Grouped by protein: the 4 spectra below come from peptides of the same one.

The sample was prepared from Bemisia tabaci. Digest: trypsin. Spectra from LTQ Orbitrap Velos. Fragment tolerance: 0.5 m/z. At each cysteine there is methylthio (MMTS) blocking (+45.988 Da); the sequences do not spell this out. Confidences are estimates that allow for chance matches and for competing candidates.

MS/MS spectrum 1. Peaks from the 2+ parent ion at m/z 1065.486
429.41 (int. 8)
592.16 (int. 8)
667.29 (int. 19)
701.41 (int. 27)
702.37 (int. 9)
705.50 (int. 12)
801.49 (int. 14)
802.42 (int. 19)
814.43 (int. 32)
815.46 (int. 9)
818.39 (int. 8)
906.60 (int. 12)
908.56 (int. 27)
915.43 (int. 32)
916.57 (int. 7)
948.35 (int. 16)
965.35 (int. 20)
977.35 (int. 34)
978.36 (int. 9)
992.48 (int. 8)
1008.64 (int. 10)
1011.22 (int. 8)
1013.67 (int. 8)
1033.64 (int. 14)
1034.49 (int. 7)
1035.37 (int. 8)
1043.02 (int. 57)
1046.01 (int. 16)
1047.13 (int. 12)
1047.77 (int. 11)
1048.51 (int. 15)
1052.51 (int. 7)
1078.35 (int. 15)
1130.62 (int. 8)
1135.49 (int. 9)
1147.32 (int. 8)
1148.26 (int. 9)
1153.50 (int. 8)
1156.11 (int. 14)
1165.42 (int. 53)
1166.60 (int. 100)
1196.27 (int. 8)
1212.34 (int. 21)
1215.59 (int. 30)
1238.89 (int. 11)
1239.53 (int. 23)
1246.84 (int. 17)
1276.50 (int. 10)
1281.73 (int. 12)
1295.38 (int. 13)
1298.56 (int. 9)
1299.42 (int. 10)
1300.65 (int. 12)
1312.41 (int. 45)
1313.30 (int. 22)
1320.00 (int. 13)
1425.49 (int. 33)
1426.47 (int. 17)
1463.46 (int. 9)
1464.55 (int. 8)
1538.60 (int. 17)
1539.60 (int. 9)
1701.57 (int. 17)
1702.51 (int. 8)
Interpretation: NWQYLLM[Oxidation]STYFNNYEK
Match confidence: 0.99
Interpreted peaks: [(667.29, "y5"), (814.43, "y6"), (977.35, "y7"), (1078.35, "y8"), (1165.42, "y9"), (1312.41, "y10"), (1425.49, "y11"), (1538.60, "y12"), (1701.57, "y13"), (915.43, "y14++"), (1008.64, "y15++"), (592.16, "b4"), (818.39, "b6"), (965.35, "b7"), (1052.51, "b8"), (1153.50, "b9"), (1463.46, "b11"), (1147.32, "y9-H2O"), (1295.38, "y10-NH3"), (948.35, "b7-NH3"), (1035.37, "b8-NH3"), (1135.49, "b9-H2O"), (1298.56, "b10-H2O"), (1299.42, "b10-NH3"), (815.46, "y6 isotope"), (978.36, "y7 isotope"), (1313.30, "y10 isotope"), (1426.47, "y11 isotope"), (1464.55, "b11 isotope"), (1539.60, "y12 isotope"), (1702.51, "y13 isotope")]

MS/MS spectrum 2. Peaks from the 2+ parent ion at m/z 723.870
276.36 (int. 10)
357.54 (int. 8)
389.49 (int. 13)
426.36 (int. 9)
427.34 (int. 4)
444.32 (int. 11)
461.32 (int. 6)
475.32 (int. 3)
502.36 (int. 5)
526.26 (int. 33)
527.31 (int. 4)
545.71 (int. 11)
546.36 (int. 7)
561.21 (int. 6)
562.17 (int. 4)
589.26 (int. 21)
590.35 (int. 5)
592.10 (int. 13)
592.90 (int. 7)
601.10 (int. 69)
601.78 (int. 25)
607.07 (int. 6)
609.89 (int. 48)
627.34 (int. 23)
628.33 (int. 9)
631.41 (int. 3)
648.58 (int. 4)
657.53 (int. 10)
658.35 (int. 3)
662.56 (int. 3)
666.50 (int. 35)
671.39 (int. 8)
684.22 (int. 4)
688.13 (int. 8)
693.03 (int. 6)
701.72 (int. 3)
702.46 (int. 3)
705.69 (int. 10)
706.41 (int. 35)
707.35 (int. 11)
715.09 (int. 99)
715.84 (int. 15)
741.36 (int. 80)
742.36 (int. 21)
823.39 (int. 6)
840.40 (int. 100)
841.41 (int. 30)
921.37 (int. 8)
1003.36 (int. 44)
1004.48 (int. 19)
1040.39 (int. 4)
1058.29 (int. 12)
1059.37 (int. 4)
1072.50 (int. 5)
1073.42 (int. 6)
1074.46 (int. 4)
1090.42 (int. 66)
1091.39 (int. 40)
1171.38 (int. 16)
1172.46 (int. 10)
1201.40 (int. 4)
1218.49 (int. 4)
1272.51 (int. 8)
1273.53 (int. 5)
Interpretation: DLQSYVNTHITR
Match confidence: 0.99
Interpreted peaks: [(276.36, "y2"), (389.49, "y3"), (526.26, "y4"), (627.34, "y5"), (741.36, "y6"), (840.40, "y7"), (1003.36, "y8"), (502.36, "y8++"), (1090.42, "y9"), (545.71, "y9++"), (1218.49, "y10"), (609.89, "y10++"), (666.50, "y11++"), (444.32, "b4"), (607.07, "b5"), (706.41, "b6"), (921.37, "b8"), (1058.29, "b9"), (1171.38, "b10"), (1272.51, "b11"), (823.39, "y7-NH3"), (1072.50, "y9-H2O"), (1073.42, "y9-NH3"), (657.53, "y11-H2O++"), (589.26, "b5-H2O"), (688.13, "b6-H2O"), (1040.39, "b9-H2O"), (715.09, "prec-H2O++"), (527.31, "y4 isotope"), (628.33, "y5 isotope"), (707.35, "b6 isotope"), (742.36, "y6 isotope"), (841.41, "y7 isotope"), (1004.48, "y8 isotope"), (1059.37, "b9 isotope"), (1074.46, "y9-NH3 isotope"), (1091.39, "y9 isotope"), (1172.46, "b10 isotope"), (1273.53, "b11 isotope")]

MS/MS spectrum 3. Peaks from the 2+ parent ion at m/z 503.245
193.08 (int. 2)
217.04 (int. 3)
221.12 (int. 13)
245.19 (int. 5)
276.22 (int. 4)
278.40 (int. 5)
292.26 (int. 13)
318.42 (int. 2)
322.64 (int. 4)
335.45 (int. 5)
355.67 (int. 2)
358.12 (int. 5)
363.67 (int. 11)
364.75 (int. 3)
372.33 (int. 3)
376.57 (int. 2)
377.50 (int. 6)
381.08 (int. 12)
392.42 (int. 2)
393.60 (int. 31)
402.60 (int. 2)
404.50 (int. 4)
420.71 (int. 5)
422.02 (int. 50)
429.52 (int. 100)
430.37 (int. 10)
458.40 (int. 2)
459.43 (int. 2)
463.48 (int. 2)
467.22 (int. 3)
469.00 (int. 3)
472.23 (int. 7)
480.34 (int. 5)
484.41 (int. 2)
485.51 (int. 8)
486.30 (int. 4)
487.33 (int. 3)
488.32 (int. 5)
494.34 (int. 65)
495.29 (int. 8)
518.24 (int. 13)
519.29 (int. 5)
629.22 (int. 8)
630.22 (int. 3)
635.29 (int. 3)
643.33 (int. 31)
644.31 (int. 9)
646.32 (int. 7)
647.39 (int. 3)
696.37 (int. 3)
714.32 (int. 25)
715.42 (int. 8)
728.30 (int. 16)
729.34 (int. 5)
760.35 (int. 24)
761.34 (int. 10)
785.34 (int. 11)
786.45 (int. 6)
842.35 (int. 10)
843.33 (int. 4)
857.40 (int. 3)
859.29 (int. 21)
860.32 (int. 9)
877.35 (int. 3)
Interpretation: YGAAHEVMK
Match confidence: 0.99
Interpreted peaks: [(643.33, "y5"), (714.32, "y6"), (785.34, "y7"), (393.60, "y7++"), (842.35, "y8"), (422.02, "y8++"), (221.12, "b2"), (292.26, "b3"), (629.22, "b6"), (728.30, "b7"), (859.29, "b8"), (696.37, "y6-H2O"), (193.08, "a2"), (472.23, "a5"), (494.34, "prec-H2O++"), (630.22, "b6 isotope"), (644.31, "y5 isotope"), (715.42, "y6 isotope"), (729.34, "b7 isotope"), (786.45, "y7 isotope"), (843.33, "y8 isotope"), (860.32, "b8 isotope")]

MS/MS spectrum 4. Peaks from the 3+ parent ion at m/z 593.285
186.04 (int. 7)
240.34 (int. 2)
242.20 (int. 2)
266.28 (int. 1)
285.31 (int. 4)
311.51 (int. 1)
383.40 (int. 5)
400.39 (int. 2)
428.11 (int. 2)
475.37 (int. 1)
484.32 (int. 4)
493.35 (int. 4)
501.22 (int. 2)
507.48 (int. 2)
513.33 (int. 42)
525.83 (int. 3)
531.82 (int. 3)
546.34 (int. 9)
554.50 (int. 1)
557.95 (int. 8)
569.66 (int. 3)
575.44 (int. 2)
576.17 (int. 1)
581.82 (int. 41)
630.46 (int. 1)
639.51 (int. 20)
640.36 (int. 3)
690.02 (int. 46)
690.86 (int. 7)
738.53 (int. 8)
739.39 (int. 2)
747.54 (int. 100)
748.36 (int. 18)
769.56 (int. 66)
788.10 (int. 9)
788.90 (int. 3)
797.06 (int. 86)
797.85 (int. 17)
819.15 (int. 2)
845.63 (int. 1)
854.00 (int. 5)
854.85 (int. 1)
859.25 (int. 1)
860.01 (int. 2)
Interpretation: ANVDTYEMHELGSLAK
Match confidence: 0.99
Interpreted peaks: [(493.35, "y9++"), (557.95, "y10++"), (639.51, "y11++"), (690.02, "y12++"), (747.54, "y13++"), (797.06, "y14++"), (854.00, "y15++"), (569.66, "y15+++"), (186.04, "b2"), (285.31, "b3"), (738.53, "y13-H2O++"), (788.10, "y14-H2O++")]

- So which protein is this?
  Ferritin (Fer1, K9UVP3).

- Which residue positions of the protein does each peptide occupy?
  YGAAHEVMK (44-52), DLQSYVNTHITR (53-64), NWQYLLMSTYFNNYEK (65-80), ANVDTYEMHELGSLAK (126-141).

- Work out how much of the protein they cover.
  Sequence coverage: 53/224 residues, 24%.